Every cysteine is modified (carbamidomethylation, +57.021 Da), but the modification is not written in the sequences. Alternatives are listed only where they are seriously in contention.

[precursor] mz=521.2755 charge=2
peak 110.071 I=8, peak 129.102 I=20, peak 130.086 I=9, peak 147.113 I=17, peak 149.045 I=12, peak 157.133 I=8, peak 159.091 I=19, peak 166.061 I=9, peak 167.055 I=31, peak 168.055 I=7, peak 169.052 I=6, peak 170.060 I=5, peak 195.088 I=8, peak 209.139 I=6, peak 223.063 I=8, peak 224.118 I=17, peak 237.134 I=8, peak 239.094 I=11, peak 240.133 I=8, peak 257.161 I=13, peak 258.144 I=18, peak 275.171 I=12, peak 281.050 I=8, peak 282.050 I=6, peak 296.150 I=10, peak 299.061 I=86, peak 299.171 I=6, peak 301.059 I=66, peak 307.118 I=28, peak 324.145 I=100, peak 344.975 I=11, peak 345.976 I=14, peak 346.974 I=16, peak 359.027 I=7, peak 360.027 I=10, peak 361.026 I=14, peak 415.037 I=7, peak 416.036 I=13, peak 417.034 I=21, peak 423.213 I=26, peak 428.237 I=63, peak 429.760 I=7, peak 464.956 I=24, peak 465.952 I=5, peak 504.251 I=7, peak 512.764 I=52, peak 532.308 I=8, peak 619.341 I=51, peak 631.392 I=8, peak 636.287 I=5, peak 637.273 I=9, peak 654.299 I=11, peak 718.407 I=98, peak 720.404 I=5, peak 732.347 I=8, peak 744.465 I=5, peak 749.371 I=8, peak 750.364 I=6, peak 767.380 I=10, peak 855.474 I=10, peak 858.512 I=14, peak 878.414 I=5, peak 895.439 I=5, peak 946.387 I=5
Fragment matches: 147.113: y1, 275.171: y2, 532.308: y5, 619.341: y6, 718.407: y7, 855.474: y8, 428.237: y8++, 324.145: b2, 423.213: b3, 654.299: b6, 767.380: b7, 895.439: b8, 129.102: y1-H2O, 130.086: y1-NH3, 257.161: y2-H2O, 258.144: y2-NH3, 636.287: b6-H2O, 749.371: b7-H2O, 878.414: b8-NH3, 296.150: a2, 512.764: p-NH3++, 209.139: int HV-CO, 237.134: int HV, 110.071: H immonium, 159.091: W immonium
Suggested sequence: WHVSGSIQK - confident
Modifications: none
Elemental formula: C47H72N14O13
Monoisotopic mass: 1040.5403 Da
Error: -3.7 ppm
Intensity explained: 52%
Species: Homo sapiens
Observed mass: 1040.536 Da

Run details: Derived from Homo sapiens. Fragmentation: HCD.